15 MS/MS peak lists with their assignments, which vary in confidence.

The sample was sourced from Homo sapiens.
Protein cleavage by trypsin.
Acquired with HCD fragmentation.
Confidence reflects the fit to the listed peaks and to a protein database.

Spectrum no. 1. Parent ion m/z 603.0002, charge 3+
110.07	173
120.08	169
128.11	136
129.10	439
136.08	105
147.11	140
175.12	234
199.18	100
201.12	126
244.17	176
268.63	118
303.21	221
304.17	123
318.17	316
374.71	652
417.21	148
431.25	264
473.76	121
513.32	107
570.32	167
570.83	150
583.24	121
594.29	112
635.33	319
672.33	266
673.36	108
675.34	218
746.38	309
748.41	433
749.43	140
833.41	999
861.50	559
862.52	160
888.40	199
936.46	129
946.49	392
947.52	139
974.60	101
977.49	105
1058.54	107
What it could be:
  (+42.01)-ARHEVLLISAEQDKR (prob. 0.99)
Calculated monoisotopic mass: 1805.9748 Da
Explained intensity: 62%
Protein: Vigilin (HDLBP, Q00341)
Measured neutral mass: 1805.979 Da
Fragment assignments:
mz,ion
175.12,y1+
303.21,y2+
675.34,y5+
746.38,y6+
833.41,y7+
417.21,y7++
946.49,y8+
473.76,y8++
268.63,b4++
635.33,b5+
318.17,b5++
748.41,b6+
374.71,b6++
861.50,b7+
431.25,b7++
201.12,internal IS
110.07,imm. H

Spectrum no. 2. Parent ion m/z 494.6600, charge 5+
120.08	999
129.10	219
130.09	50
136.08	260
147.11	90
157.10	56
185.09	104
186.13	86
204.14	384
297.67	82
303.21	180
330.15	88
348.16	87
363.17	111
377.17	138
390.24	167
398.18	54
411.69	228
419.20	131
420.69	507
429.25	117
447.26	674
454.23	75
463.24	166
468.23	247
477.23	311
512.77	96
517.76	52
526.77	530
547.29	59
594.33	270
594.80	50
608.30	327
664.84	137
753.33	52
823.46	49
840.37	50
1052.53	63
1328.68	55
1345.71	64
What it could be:
  (+42.01)-MEKGEHSIVYLKPSYAFGSVGK (prob. 0.90)
Calculated monoisotopic mass: 2468.2410 Da
Explained intensity: 54%
Protein: Peptidyl-prolyl cis-trans isomerase FKBP4 (FKBP4, Q02790)
Measured neutral mass: 2468.264 Da
Fragment assignments:
mz,ion
147.11,y1+
204.14,y2+
303.21,y3+
390.24,y4+
447.26,y5+
594.33,y6+
297.67,y6++
129.10,y1-H2O+
130.09,y1-NH3+
186.13,y2-H2O+
429.25,y5-H2O+
157.10,internal VG
185.09,internal PS
330.15,internal PSY-H2O
348.16,internal PSY
419.20,internal PSYA
120.08,imm. F
136.08,imm. Y

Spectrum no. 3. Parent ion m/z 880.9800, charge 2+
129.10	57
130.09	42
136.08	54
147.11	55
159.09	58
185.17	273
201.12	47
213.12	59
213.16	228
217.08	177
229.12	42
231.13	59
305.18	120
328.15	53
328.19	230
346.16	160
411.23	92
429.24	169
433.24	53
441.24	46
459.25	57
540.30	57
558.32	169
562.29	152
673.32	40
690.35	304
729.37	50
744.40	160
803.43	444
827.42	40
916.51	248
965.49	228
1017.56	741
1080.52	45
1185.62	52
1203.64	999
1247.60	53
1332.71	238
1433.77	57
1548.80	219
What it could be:
  VLDTKWTLLQEQGTK picked at isotope +1 (prob. 0.90)
Calculated monoisotopic mass: 1758.9516 Da
Explained intensity: 73%
Measured neutral mass: 1759.945 Da (M+1 peak)
Fragment assignments:
mz,ion
147.11,y1+
305.18,y3+
433.24,y4+
562.29,y5+
690.35,y6+
803.43,y7+
916.51,y8+
1017.56,y9+
1203.64,y10+
213.16,b2+
328.19,b3+
429.24,b4+
129.10,y1-H2O+
130.09,y1-NH3+
231.13,y2-NH3+
673.32,y6-NH3+
411.23,b4-H2O+
540.30,b5-NH3+
185.17,a2+
201.12,internal LD-CO
217.08,internal DT
229.12,internal LD
159.09,imm. W

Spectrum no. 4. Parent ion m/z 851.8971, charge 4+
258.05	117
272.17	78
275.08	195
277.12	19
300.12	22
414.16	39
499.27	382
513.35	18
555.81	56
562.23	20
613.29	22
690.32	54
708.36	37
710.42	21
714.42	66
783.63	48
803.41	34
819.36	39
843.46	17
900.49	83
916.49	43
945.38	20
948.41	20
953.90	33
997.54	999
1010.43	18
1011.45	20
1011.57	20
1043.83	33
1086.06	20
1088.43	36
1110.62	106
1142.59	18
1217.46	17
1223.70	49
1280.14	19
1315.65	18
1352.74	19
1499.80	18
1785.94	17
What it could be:
  C(+57.02)NPDSNSAN(+0.98)C(+57.02)LEEKGPMFELLPGESNKIPR (prob. 0.45)
  C(+57.02)NPDSNSANC(+57.02)LEEKGPMFELLPGESNKIPR picked at isotope +1 (prob. 0.45)
  C(+57.02)NPDSN(+0.98)SANC(+57.02)LEEKGPMFELLPGESNKIPR (prob. 0.05)
Protein: Serglycin (SRGN, P10124)
Measured neutral mass: 3403.559 Da
Fragment assignments for the leading candidate:
mz,ion
272.17,y2+
513.35,y4+
714.42,y6+
843.46,y7+
900.49,y8+
997.54,y9+
499.27,y9++
1110.62,y10+
555.81,y10++
1223.70,y11+
1352.74,y12+
1499.80,y13+
1086.06,y19++
1142.59,y20++
1280.14,y22++
1315.65,y23++
275.08,b2+
258.05,b2-NH3+
277.12,internal FE
300.12,internal PDS
414.16,internal NPDS
613.29,internal PGESNK

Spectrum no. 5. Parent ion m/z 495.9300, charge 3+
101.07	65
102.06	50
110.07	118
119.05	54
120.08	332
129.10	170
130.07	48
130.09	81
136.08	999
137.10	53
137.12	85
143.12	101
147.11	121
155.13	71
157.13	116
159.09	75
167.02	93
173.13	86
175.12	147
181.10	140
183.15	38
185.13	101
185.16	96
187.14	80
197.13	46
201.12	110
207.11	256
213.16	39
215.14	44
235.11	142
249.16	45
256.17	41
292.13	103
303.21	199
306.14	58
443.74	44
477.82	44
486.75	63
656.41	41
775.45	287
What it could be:
  YAALYQ(+0.98)PLFDKR (prob. 0.80)
  YAALYQPLFDKR picked at isotope +1 (prob. 0.10)
Protein: Nucleosome assembly protein 1-like 4 (NAP1L4, Q99733)
Measured neutral mass: 1484.768 Da
Fragment assignments for the leading candidate:
mz,ion
175.12,y1+
303.21,y2+
775.45,y6+
235.11,b2+
306.14,b3+
443.74,y7-H2O++
207.11,a2+
157.13,internal AL-CO
185.13,internal AL
256.17,internal AAL
120.08,imm. F
136.08,imm. Y

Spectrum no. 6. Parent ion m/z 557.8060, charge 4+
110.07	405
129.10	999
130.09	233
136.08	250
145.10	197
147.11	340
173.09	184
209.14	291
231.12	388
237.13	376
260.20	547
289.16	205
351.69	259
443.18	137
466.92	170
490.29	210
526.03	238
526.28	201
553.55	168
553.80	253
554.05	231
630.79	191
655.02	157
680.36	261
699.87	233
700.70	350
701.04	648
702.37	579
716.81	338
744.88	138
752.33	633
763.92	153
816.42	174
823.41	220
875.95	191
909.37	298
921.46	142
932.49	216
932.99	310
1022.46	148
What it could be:
  KHVLYVEHRHLNPDTELK (prob. 0.99)
Calculated monoisotopic mass: 2227.1862 Da
Explained intensity: 65%
Protein: Ribosome quality control complex subunit TCF25 (TCF25, Q9BQ70)
Measured neutral mass: 2227.195 Da
Fragment assignments:
mz,ion
147.11,y1+
260.20,y2+
490.29,y4+
702.37,y6+
351.69,y6++
816.42,y7+
680.36,y11++
744.88,y12++
875.95,y14++
932.49,y15++
655.02,y16+++
700.70,y17+++
763.92,b12++
129.10,y1-H2O+
130.09,y1-NH3+
237.13,y4-NH3++
553.55,prec-NH3++++
443.18,internal PDTE
110.07,imm. H
136.08,imm. Y
553.80,prec-NH3++++ iso1
554.05,prec-NH3++++ iso2
701.04,y17+++ iso1
932.99,y15++ iso1

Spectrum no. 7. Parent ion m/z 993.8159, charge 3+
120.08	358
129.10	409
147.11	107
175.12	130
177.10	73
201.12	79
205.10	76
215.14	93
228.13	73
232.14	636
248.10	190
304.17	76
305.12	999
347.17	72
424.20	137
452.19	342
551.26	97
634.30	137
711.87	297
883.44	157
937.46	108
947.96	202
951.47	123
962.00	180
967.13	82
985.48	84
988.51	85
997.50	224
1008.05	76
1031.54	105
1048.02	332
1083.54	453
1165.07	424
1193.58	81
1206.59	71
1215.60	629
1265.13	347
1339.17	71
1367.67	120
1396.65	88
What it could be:
  (+42.01)-GFGFVTYATVEEVDAAMNARPHKVDGR (prob. 0.90)
Calculated monoisotopic mass: 2978.4345 Da
Explained intensity: 55%
Measured neutral mass: 2978.426 Da
Fragment assignments:
mz,ion
175.12,y1+
232.14,y2+
347.17,y3+
711.87,y13++
883.44,y16++
947.96,y17++
997.50,y18++
1048.02,y19++
1083.54,y20++
1165.07,y21++
1215.60,y22++
1265.13,y23++
1206.59,y22-H2O++
177.10,internal FG-CO
201.12,internal VT
205.10,internal FG
304.17,internal GFV
120.08,imm. F

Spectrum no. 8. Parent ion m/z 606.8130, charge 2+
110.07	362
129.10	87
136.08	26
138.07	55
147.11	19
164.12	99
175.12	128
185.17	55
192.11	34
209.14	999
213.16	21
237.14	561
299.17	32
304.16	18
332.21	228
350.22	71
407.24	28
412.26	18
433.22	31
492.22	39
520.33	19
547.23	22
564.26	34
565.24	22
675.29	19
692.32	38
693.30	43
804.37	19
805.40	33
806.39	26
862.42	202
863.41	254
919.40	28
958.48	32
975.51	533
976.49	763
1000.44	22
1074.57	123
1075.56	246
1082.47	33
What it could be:
  HVIGLQ(+0.98)MGSNR (prob. 0.95)
Calculated monoisotopic mass: 1211.6081 Da
Explained intensity: 73%
Protein: Transgelin (TAGLN, Q01995)
Measured neutral mass: 1211.611 Da
Fragment assignments:
mz,ion
175.12,y1+
433.22,y4+
564.26,y5+
693.30,y6+
806.39,y7+
863.41,y8+
976.49,y9+
1075.56,y10+
237.14,b2+
350.22,b3+
407.24,b4+
520.33,b5+
547.23,y5-NH3+
675.29,y6-H2O+
958.48,y9-H2O+
332.21,b3-H2O+
209.14,a2+
185.17,internal VI-CO
213.16,internal VI
110.07,imm. H

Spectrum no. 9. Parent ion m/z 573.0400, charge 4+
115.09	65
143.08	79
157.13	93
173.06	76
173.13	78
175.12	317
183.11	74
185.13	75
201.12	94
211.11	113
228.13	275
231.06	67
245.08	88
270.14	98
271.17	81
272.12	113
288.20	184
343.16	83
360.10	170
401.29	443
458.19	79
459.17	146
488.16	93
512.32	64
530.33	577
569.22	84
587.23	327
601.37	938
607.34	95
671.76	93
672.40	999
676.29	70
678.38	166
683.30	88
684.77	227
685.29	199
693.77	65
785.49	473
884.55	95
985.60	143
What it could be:
  VQDDEVGDGTTSVTVLAAELLR picked at isotope +1 (prob. 0.90)
Calculated monoisotopic mass: 2287.1543 Da
Explained intensity: 86%
Protein: T-complex protein 1 subunit beta (CCT2, P78371)
Measured neutral mass: 2288.131 Da (M+1 peak)
Fragment assignments:
mz,ion
175.12,y1+
288.20,y2+
401.29,y3+
530.33,y4+
601.37,y5+
672.40,y6+
785.49,y7+
884.55,y8+
985.60,y9+
228.13,b2+
343.16,b3+
458.19,b4+
587.23,b5+
271.17,y2-NH3+
512.32,y4-H2O+
211.11,b2-NH3+
569.22,b5-H2O+
115.09,internal AA-CO
143.08,internal AA
157.13,internal LA-CO
173.06,internal GD
173.13,internal VT-CO
183.11,internal VT-H2O
185.13,internal LA
201.12,internal VT
231.06,internal DD
245.08,internal DE
272.12,internal VGD
360.10,internal DDE
459.17,internal DDEV
488.16,internal QDDE

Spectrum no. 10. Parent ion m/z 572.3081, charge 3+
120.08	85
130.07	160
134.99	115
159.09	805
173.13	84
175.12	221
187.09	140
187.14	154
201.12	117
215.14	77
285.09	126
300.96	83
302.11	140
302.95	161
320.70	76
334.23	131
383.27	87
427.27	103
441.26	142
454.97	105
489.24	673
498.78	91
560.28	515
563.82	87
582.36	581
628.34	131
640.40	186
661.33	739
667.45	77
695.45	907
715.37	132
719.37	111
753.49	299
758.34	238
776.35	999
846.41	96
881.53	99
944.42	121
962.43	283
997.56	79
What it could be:
  RIKLQ(+0.98)LWDTAGQER (prob. 0.35)
  RIKLQ(+0.98)IWDTAGQER (prob. 0.35)
  RIKIQ(+0.98)LWDTAGQER (prob. 0.20)
Measured neutral mass: 1713.902 Da
Fragment assignments for the leading candidate:
mz,ion
175.12,y1+
489.24,y4+
560.28,y5+
661.33,y6+
776.35,y7+
962.43,y8+
758.34,y7-H2O+
944.42,y8-H2O+
302.11,internal WD
159.09,imm. W

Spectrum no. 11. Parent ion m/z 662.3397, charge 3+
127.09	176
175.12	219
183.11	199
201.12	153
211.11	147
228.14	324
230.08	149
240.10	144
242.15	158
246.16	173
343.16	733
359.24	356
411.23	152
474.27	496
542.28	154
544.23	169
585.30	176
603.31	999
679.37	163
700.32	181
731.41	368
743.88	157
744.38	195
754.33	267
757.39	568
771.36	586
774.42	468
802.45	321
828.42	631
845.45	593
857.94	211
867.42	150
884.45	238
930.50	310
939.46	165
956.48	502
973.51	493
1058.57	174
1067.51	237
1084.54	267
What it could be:
  LNDLEDALQQAK(+43.01)EDLAR (prob. 0.99)
Calculated monoisotopic mass: 1983.9861 Da
Explained intensity: 73%
Protein: Keratin, type II cytoskeletal 1 (KRT1, P04264)
Measured neutral mass: 1983.997 Da
Fragment assignments:
mz,ion
175.12,y1+
246.16,y2+
359.24,y3+
474.27,y4+
603.31,y5+
774.42,y6+
845.45,y7+
973.51,y8+
228.14,b2+
343.16,b3+
585.30,b5+
700.32,b6+
771.36,b7+
884.45,b8+
757.39,y6-NH3+
828.42,y7-NH3+
956.48,y8-NH3+
1084.54,y9-NH3+
542.28,y9-H2O++
211.11,b2-NH3+
754.33,b7-NH3+
867.42,b8-NH3+
230.08,internal ND
242.15,internal LQ

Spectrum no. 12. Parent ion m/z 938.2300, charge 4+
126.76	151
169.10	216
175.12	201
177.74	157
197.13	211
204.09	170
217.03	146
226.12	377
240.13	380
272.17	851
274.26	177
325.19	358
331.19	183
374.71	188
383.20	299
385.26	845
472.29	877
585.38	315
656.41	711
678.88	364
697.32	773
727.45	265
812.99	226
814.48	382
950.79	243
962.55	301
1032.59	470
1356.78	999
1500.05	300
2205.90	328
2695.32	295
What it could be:
  DGQEGPIGPPGPQGEQ(+0.98)GVEGAPAAPVPQVAFSAALSLPR (prob. 0.30)
  DGQEGPIGPPGPQ(+0.98)GEQGVEGAPAAPVPQVAFSAALSLPR (prob. 0.30)
  DGQEGPIGPPGPQGEQGVEGAPAAPVPQVAFSAALSLPR picked at isotope +1 (prob. 0.20)
  none of these (prob. 0.20)
Protein: EMILIN-1 (EMILIN1, Q9Y6C2)
Measured neutral mass: 3748.891 Da
Fragment assignments for the leading candidate:
mz,ion
175.12,y1+
272.17,y2+
385.26,y3+
472.29,y4+
585.38,y5+
656.41,y6+
727.45,y7+
814.48,y8+
1032.59,y10+
1356.78,y13+
678.88,y13++
697.32,b7+
169.10,internal AP
197.13,internal PV
226.12,internal PQ
240.13,internal APA
325.19,internal VPQ

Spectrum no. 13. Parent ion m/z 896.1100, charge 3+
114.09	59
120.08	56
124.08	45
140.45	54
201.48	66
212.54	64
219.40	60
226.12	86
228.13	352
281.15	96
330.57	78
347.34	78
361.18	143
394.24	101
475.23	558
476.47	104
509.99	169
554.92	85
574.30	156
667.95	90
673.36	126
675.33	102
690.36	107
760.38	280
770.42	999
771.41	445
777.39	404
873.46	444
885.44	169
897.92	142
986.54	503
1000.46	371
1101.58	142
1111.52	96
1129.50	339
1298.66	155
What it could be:
  VNNRFELIN(+0.98)IDDLEDDPVVNGER (prob. 0.65)
  VNNRFELINIDDLEDDPVVNGER picked at isotope +1 (prob. 0.30)
Protein: Ribosome quality control complex subunit TCF25 (TCF25, Q9BQ70)
Measured neutral mass: 2685.308 Da
Fragment assignments for the leading candidate:
mz,ion
361.18,y3+
475.23,y4+
574.30,y5+
673.36,y6+
770.42,y7+
885.44,y8+
1000.46,y9+
1129.50,y10+
760.38,b6+
873.46,b7+
986.54,b8+
1101.58,b9+
1111.52,y10-H2O+
120.08,imm. F

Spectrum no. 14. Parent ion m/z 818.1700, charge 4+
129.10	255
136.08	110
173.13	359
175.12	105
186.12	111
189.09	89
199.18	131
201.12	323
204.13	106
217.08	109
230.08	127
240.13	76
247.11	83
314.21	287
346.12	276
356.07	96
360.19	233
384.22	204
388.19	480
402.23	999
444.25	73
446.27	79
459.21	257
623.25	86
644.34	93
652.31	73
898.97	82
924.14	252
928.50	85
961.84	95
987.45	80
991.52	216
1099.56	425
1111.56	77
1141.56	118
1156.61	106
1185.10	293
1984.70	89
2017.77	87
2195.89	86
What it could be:
  (-17.03)-QYIISEELISEGKWVKLEKTTYMDPTGK (prob. 0.90)
Calculated monoisotopic mass: 3268.6577 Da
Explained intensity: 70%
Protein: ADP-sugar pyrophosphatase (NUDT5, Q9UKK9)
Measured neutral mass: 3268.651 Da
Fragment assignments:
mz,ion
204.13,y2+
402.23,y4+
1141.56,y10+
898.97,y15++
991.52,y17++
1099.56,y19++
388.19,b3+
129.10,y1-H2O+
186.12,y2-H2O+
384.22,y4-H2O+
247.11,a2+
360.19,a3+
173.13,internal IS-CO
189.09,internal SE-CO
201.12,internal IS
217.08,internal SE
314.21,internal IIS
346.12,internal SEE
459.21,internal ISEE
136.08,imm. Y

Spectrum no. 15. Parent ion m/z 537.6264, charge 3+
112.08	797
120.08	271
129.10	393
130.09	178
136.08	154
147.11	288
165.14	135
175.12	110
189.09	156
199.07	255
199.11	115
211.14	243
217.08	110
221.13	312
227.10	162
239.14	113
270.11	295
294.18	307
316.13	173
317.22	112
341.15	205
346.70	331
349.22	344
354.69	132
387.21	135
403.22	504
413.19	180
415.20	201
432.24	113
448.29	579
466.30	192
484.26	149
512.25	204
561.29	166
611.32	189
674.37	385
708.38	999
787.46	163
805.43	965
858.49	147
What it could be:
  (+42.01)-PVKVPENPPSMVFK (prob. 0.99)
Calculated monoisotopic mass: 1609.8538 Da
Explained intensity: 76%
Protein: Transgelin (TAGLN, Q01995)
Measured neutral mass: 1609.857 Da
Fragment assignments:
mz,ion
147.11,y1+
294.18,y2+
611.32,y5+
708.38,y6+
354.69,y6++
805.43,y7+
403.22,y7++
239.14,b2+
466.30,b4+
346.70,b6++
129.10,y1-H2O+
130.09,y1-NH3+
221.13,b2-H2O+
349.22,b3-H2O+
448.29,b4-H2O+
112.08,a1+
211.14,a2+
199.11,internal PE-CO
227.10,internal PE
316.13,internal PSM
341.15,internal PEN
413.19,internal PPSM
415.20,internal PSMV
512.25,internal PPSMV
120.08,imm. F